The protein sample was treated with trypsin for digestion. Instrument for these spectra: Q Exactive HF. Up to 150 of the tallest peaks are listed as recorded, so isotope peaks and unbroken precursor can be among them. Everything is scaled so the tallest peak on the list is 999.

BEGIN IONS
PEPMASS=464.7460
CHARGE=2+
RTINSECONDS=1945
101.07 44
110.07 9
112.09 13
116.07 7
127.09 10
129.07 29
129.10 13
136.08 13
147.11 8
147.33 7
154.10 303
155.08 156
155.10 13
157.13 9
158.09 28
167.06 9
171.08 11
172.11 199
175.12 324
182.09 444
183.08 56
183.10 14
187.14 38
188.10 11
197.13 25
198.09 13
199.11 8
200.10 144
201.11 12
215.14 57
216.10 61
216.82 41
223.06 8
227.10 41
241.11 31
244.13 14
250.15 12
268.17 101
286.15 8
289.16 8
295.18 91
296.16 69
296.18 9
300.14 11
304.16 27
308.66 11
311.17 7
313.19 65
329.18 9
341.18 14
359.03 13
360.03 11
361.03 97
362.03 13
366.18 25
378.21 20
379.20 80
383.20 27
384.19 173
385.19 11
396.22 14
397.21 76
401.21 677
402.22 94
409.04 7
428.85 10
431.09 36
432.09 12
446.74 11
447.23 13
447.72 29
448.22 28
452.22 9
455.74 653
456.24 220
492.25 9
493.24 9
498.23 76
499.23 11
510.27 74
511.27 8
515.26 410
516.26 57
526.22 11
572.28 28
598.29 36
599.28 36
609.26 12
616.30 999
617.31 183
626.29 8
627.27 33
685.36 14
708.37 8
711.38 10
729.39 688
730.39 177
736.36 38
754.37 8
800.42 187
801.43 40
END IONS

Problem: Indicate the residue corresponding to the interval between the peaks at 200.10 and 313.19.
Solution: Difference 113.09, in line with leucine or isoleucine (L/I) (residue mass 113.08).

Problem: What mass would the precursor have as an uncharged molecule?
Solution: That works out to 927.477 Da: (m/z − 1.00728) × 2.

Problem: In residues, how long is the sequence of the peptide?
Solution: It contains 8 residues.

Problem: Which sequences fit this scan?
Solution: QAITNPER
Est. probability: 0.99
Other candidates: none found

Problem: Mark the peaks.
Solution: 101.07 [a1+], 112.09 [immonium R-NH3], 158.09 [y1-NH3+], 172.11 [a2+], 175.12 [y1+], 182.09 [b2-H2O+], 183.08 [b2-NH3+], 183.10 [b2-H2O+ isotope], 187.14 [internal IT-CO], 188.10 [internal TN-CO], 197.13 [internal IT-H2O], 198.09 [internal TN-H2O], 199.11 [internal PE-CO], 200.10 [b2+], 215.14 [internal IT], 216.10 [internal TN], 227.10 [internal PE], 286.15 [y2-H2O+], 295.18 [b3-H2O+], 296.16 [b3-NH3+], 296.18 [b3-H2O+ isotope], 300.14 [y5-NH3++], 304.16 [y2+], 308.66 [y5++], 311.17 [internal ITN-H2O], 313.19 [b3+], 329.18 [internal ITN], 383.20 [y3-H2O+], 384.19 [y3-NH3+], 385.19 [y3-NH3+ isotope], 396.22 [b4-H2O+], 397.21 [b4-NH3+], 401.21 [y3+], 402.22 [y3+ isotope], 455.74 [prec-H2O++], 456.24 [prec-H2O++ isotope], 498.23 [y4-NH3+], 499.23 [y4-NH3+ isotope], 510.27 [b5-H2O+], 511.27 [b5-H2O+ isotope], 515.26 [y4+], 516.26 [y4+ isotope], 598.29 [y5-H2O+], 599.28 [y5-NH3+], 616.30 [y5+], 617.31 [y5+ isotope], 711.38 [y6-H2O+], 729.39 [y6+], 730.39 [y6+ isotope], 736.36 [b7-H2O+], 754.37 [b7+], 800.42 [y7+], 801.43 [y7+ isotope]

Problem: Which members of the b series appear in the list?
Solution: b2, b3 and b7.